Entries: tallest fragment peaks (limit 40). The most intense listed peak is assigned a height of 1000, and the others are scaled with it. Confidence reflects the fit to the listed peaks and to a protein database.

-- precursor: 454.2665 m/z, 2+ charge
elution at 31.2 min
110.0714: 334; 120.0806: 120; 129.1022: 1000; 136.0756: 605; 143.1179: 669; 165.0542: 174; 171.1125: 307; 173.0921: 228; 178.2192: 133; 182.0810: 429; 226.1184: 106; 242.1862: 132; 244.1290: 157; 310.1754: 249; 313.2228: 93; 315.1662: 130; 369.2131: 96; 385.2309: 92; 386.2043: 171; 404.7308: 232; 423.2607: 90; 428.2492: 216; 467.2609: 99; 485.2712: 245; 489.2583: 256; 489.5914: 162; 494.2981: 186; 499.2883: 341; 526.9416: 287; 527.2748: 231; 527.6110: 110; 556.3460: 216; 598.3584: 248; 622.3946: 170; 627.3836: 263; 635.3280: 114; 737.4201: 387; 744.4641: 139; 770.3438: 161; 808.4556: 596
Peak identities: 182.0810 is y1 +Y, 310.1754 is y2 +K, 423.2607 is y3 +L, 494.2981 is y4 +A, 622.3946 is y5 +K, 737.4201 is y6 +D, 369.2131 is y6 2+, 808.4556 is y7 +A, 404.7308 is y7 2+, 171.1125 is b2 +VA, 485.2712 is b5 +DKA, 598.3584 is b6 +L, 467.2609 is b5-H2O, 143.1179 is a2, 242.1862 is int LK, 244.1290 is int DK, 313.2228 is int KAL, 315.1662 is int ADK, 386.2043 is int ADKA, 428.2492 is int DKAL, 136.0756 is immonium Y
Proposed sequence: VADKALKY
Confidence in the match: confident
Modified residues: none; Formula: C42H70N10O12; Intensity explained: 55%; Bond coverage: 7 of 7; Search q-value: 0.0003; Protein match: Trehalase (TREH, O43280); Organism: Homo sapiens; Stretches of unproven order: none

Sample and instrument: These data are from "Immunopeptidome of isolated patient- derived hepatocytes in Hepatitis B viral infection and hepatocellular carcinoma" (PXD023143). The sample was taken from Homo sapiens. Sample details: extract: HLA-I bound peptides (immunoprecipitation). Prep note: protease digestion skipped. Fragment spectra were generated by HCD and measured on Orbitrap Fusion Lumos.